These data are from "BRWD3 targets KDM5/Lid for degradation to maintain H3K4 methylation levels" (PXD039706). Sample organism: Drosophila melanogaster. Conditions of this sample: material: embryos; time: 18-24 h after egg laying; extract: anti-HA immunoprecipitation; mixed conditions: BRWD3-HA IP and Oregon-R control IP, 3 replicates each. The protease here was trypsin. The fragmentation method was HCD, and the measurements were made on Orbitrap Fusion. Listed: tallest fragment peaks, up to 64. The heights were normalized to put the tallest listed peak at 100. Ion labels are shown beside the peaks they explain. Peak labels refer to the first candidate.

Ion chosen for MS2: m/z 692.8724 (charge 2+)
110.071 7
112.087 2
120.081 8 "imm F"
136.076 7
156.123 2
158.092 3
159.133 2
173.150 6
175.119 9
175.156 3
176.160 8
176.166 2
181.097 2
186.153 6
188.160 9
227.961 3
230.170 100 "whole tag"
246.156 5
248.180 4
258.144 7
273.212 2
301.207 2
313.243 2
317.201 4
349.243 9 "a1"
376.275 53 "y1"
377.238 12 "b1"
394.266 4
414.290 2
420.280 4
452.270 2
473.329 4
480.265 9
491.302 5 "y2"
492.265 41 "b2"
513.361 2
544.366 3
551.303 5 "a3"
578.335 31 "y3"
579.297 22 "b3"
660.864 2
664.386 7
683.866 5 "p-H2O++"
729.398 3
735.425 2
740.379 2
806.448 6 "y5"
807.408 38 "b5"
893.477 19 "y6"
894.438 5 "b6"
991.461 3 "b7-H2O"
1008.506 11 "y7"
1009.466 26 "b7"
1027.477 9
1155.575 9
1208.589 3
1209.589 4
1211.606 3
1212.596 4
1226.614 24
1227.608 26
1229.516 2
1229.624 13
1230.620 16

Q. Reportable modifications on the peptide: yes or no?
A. Modified: yes (a TMT 6/10/11-plex tag on the N-terminus and a TMT 6/10/11-plex tag on K8).

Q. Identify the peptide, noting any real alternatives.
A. [TMT6plex]-FDSIDSDK[TMT6plex]
Reliability: 0.99
Could also be: none in contention

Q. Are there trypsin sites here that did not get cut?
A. None.

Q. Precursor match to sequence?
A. The theoretical m/z is 692.8717, which gives an error of +1.1 ppm.